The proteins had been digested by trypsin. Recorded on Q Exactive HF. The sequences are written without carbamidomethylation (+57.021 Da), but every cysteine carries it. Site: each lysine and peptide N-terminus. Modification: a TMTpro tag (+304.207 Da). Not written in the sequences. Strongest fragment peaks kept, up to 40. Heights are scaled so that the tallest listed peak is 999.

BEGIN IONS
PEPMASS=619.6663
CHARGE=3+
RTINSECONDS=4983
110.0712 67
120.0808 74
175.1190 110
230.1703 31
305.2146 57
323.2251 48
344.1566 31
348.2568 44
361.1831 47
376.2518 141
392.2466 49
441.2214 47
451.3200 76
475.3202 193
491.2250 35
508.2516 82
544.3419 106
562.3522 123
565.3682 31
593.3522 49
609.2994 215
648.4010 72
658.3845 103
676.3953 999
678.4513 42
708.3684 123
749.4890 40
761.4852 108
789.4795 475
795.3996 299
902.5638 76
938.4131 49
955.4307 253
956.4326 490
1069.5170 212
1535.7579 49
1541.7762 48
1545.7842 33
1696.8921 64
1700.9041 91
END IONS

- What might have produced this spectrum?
  AVSNIICSVTFGER - high, 99%

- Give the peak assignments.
  120.0808 [Imm-F]; 175.1190 [y1]; 305.2146 [cleaved tag]; 344.1566 [y3-NH3]; 348.2568 [a1]; 361.1831 [y3]; 376.2518 [b1]; 475.3202 [b2]; 491.2250 [y4-NH3]; 508.2516 [y4]; 544.3419 [b3-H2O]; 562.3522 [b3]; 609.2994 [y5]; 648.4010 [a4]; 658.3845 [b4-H2O]; 676.3953 [b4]; 708.3684 [y6]; 761.4852 [a5]; 789.4795 [b5]; 795.3996 [y7]; 902.5638 [b6]; 955.4307 [y8]

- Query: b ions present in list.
  b1, b2, b3, b4, b5 and b6.